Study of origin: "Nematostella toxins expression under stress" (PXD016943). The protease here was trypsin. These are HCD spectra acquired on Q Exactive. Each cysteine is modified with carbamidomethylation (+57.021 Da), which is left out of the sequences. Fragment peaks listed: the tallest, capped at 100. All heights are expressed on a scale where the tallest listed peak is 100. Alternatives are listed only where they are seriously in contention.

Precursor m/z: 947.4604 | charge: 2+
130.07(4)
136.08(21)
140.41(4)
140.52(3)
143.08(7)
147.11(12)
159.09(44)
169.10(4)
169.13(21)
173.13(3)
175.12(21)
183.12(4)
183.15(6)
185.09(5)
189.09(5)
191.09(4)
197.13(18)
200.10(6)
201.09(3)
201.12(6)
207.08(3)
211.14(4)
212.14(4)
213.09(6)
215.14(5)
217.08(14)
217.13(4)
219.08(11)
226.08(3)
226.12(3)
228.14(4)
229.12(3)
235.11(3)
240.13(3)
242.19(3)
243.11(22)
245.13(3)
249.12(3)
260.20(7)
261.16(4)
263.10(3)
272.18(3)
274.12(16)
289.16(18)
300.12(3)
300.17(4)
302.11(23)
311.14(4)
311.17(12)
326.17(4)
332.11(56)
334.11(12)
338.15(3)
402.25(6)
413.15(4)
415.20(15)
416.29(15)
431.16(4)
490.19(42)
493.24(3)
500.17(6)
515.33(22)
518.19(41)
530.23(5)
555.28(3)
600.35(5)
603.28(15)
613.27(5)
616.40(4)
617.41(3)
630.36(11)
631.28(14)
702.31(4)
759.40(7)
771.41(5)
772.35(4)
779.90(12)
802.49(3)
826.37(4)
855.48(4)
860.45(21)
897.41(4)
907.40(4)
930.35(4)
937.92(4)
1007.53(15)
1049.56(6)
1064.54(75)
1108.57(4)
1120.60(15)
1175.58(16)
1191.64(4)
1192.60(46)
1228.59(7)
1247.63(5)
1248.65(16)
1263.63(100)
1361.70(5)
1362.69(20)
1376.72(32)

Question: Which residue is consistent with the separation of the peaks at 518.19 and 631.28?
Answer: The match is leucine or isoleucine (L/I): gap 113.09, residue mass 113.08.

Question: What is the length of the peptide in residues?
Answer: Number of residues: 16.

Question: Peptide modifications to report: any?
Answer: No, nothing to report.

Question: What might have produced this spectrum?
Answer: SEDWIAQGFTEDLINR
Assignment confidence: high, 99%

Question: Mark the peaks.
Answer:
* 159.09 = immonium W
* 175.12 = y1+
* 189.09 = a2+
* 200.10 = int(AQ)
* 201.12 = int(DL-CO)
* 217.08 = b2+
* 228.14 = int(IN)
* 229.12 = int(DL)
* 249.12 = int(FT)
* 272.18 = int(WI-CO)
* 274.12 = int(DW-CO)
* 289.16 = y2+
* 300.17 = int(WI)
* 302.11 = int(DW)
* 332.11 = b3+
* 402.25 = y3+
* 413.15 = int(EDW-H2O)
* 415.20 = int(DWI)
* 431.16 = int(EDW)
* 490.19 = a4+
* 500.17 = b4-H2O+
* 515.33 = y4+
* 518.19 = b4+
* 603.28 = a5+
* 613.27 = b5-H2O+
* 630.36 = y5+
* 631.28 = b5+
* 702.31 = b6+
* 759.40 = y6+
* 860.45 = y7+
* 1007.53 = y8+
* 1064.54 = y9+
* 1175.58 = y10-NH3+
* 1192.60 = y10+
* 1263.63 = y11+
* 1376.72 = y12+